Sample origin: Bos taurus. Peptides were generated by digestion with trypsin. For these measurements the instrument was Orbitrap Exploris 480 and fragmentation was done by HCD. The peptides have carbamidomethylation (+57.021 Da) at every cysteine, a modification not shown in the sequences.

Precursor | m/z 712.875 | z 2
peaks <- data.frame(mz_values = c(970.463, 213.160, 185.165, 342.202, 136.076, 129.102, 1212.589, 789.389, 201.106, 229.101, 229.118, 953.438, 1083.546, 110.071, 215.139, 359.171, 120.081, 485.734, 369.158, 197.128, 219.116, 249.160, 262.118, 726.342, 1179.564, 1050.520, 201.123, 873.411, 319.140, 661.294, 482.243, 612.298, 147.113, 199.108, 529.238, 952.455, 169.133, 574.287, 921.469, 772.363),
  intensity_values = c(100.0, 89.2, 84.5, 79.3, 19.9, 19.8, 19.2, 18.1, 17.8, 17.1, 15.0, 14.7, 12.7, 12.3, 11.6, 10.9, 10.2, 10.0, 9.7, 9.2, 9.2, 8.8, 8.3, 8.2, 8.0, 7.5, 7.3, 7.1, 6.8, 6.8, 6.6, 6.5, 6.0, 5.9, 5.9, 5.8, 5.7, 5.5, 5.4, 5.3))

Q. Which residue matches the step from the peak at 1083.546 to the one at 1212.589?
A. Observed 129.043, residue mass 129.043, matched to glutamate (E).

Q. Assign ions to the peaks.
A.
m/z 120.081: F immonium
m/z 136.076: Y immonium
m/z 185.165: a2
m/z 201.123: int. VE-CO
m/z 213.160: b2
m/z 229.118: int. VE
m/z 262.118: int. FN
m/z 342.202: b3
m/z 359.171: int. PFN
m/z 485.734: y8 2+
m/z 612.298: y5
m/z 661.294: int. PFNSTN
m/z 726.342: y6
m/z 873.411: y7
m/z 952.455: y8-H2O
m/z 953.438: y8-NH3
m/z 970.463: y8
m/z 1083.546: y9
m/z 1212.589: y10

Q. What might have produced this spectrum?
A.
  IVEIPFNSTNKY 99%

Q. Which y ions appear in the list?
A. y5, y6, y7, y8, y9 and y10.

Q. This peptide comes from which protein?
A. Sodium/potassium-transporting ATPase subunit alpha-1 (ATP1A1, Q08DA1), residues 475 to 486.